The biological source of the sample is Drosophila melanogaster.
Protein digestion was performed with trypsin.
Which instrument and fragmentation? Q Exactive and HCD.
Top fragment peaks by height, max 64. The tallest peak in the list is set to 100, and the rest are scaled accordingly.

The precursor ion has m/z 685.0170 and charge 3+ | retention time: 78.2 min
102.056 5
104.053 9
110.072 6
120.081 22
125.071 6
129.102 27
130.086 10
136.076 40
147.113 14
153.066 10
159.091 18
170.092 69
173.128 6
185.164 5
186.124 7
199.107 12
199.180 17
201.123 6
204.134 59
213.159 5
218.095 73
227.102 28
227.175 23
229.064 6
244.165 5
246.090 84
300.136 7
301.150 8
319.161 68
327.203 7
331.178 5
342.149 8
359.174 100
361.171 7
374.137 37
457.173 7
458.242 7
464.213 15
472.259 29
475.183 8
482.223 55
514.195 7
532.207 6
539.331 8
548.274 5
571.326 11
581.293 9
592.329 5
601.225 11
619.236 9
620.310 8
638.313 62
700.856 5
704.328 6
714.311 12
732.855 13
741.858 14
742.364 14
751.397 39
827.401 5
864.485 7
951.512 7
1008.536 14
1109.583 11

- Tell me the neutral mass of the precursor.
  Computed: 2052.029 Da. Method: (m/z − 1.00728) × 3.

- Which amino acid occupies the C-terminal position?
  K (lysine).

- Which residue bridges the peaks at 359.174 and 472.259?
  Between the peaks lies a gap of 113.085, matching leucine or isoleucine (L/I), for which the residue mass is 113.084.

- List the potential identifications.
  #1 NMIIVPEM[+15.9949]TGSIIGVYN[+0.9840]GK (95%)

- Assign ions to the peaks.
  102.06 → imm(E)
104.05 → imm(M)
129.10 → y1-H2O
130.09 → y1-NH3
136.08 → imm(Y)
147.11 → y1
173.13 → int. SI-CO
185.16 → int. IV-CO
186.12 → y2-H2O
199.11 → int. PE-CO
199.18 → int. II-CO
201.12 → int. SI
204.13 → y2
213.16 → int. IV
218.10 → a2
227.10 → int. PE
227.18 → int. II
229.06 → b2-NH3
246.09 → b2
301.15 → y3-H2O
319.16 → y3
331.18 → a3
342.15 → b3-NH3
359.17 → b3
374.14 → int. PEM[+15.9949]
464.21 → y4-H2O
472.26 → b4
475.18 → int. PEM[+15.9949]T
482.22 → y4
532.21 → int. PEM[+15.9949]TG
571.33 → b5
581.29 → y5
619.24 → int. PEM[+15.9949]TGS
638.31 → y6
732.86 → y14-H2O++
741.86 → y14++
742.36 → y14++ isotope
751.40 → y7
864.49 → y8
951.51 → y9
1008.54 → y10
1109.58 → y11

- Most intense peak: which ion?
  The identity of the m/z 359.174 peak is b3: the first 3 residues (NMI), charge 1+.

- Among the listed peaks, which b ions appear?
  b2, b3, b4 and b5.